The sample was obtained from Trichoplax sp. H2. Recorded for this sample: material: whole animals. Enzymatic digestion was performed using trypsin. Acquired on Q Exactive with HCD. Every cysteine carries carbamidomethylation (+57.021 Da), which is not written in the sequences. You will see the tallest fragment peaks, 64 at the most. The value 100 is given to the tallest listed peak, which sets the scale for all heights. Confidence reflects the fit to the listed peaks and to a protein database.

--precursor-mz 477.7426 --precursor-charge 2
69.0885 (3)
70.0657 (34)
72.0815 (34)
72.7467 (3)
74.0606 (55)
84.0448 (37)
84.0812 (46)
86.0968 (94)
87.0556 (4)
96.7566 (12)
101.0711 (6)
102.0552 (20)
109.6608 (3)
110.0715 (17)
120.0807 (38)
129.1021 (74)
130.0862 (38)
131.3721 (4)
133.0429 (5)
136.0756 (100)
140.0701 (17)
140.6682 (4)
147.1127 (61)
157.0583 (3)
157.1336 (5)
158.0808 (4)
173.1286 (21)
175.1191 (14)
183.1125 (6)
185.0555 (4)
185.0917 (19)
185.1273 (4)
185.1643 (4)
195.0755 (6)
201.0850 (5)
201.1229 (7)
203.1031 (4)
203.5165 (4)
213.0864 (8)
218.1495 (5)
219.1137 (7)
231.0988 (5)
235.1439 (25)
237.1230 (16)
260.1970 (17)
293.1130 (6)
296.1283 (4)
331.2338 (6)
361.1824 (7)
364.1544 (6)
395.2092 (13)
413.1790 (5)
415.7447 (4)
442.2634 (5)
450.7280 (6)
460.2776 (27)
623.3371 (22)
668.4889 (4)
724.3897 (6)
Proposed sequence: ETTYEAIK (0.99)
Calculated monoisotopic mass: 953.4706 Da
Matched intensity: 63%
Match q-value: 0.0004
Residues the ladder does not order: E1-T2
Peak assignments: 136.0756: Y immonium; 86.0968: L/I immonium; 129.1021: y1-H2O; 147.1127: y1; 74.0606: T immonium; 84.0812: K-NH3 immonium; 130.0862: y1-NH3; 84.0448: E-H2O immonium; 460.2776: y4; 623.3371: y5; 102.0552: a1; 260.1970: y2; 213.0864: b2-H2O; 724.3897: y6; 331.2338: y3; 293.1130: int YE; 442.2634: y4-H2O; 231.0988: b2; 201.0850: int EA; 157.1336: int AI-CO; 203.1031: a2; 185.1273: int AI